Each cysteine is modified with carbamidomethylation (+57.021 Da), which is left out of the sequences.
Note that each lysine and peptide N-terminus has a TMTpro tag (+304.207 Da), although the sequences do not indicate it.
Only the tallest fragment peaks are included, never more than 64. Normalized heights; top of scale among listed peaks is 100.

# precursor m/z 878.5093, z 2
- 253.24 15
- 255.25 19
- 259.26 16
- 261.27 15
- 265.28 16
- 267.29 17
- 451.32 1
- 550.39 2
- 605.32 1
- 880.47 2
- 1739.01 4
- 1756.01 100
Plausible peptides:
1. NADVSSQTVVK - 90%
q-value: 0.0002
Order not shown by the fragments: N1-D3, V4-V9
Ions assigned:
451.32 → y1
550.39 → y2
605.32 → b3
1756.01 → precursor

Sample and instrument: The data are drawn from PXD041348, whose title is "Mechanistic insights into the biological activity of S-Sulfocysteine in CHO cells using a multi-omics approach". The biological material was derived from Cricetulus griseus. Experimental condition: run type: fraction series; strain: CHO-K1 GS; material: cells; extract: tryptic peptides, high pH reversed-phase fraction; fraction: fraction 2. The protease here was trypsin. Run on timsTOF Pro.